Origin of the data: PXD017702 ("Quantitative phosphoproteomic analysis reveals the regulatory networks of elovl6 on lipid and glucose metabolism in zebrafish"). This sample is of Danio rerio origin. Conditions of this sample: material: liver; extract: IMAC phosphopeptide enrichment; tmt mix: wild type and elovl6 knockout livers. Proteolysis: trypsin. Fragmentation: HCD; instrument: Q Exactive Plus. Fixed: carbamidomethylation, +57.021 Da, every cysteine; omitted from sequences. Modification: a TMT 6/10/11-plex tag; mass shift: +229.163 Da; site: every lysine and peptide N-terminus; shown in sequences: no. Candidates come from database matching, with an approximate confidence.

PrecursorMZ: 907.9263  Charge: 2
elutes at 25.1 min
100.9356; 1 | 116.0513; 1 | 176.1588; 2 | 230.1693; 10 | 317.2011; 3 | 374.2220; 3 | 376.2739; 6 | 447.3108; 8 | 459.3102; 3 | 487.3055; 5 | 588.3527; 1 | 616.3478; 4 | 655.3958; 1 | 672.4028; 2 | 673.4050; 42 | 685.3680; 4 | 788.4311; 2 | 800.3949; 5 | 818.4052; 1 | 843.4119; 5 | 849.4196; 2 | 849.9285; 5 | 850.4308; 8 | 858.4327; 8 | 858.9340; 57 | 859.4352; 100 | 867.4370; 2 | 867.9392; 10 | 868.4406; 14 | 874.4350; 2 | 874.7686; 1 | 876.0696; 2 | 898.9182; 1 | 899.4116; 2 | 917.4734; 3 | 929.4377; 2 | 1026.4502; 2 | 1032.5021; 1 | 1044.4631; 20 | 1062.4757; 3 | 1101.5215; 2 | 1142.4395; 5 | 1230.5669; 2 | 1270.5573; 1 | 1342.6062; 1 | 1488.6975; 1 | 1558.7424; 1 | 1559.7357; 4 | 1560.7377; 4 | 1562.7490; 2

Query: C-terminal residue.
Lysine, written K.

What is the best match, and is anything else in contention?
SGIES(ph)DEDPEAK
How sure: 0.99

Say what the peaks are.
y_1 (376.2739) | y_2 (447.3108) | y_4 (673.4050) | y_5 (788.4311) | y_6 (917.4734) | y_7 (1032.5021) | b_1 (317.2011) | b_2 (374.2220) | b_3 (487.3055) | b_4 (616.3478) | b_8 (1142.4395) | y_4-H2O (655.3958) | y_8-H3PO4 (1101.5215) | y_9-H3PO4 (1230.5669) | b_5-H3PO4 (685.3680) | b_6-H3PO4 (800.3949) | b_7-H3PO4 (929.4377) | b_8-H3PO4 (1044.4631) | b_10-H3PO4 (1270.5573) | a_3 (459.3102) | a_4 (588.3527) | precursor-H3PO4(2+) (858.9340) | precursor-H2O(2+) (898.9182) | precursor-NH3(2+) (899.4116) | whole tag (230.1693) | precursor-H3PO4(2+) isotope (859.4352)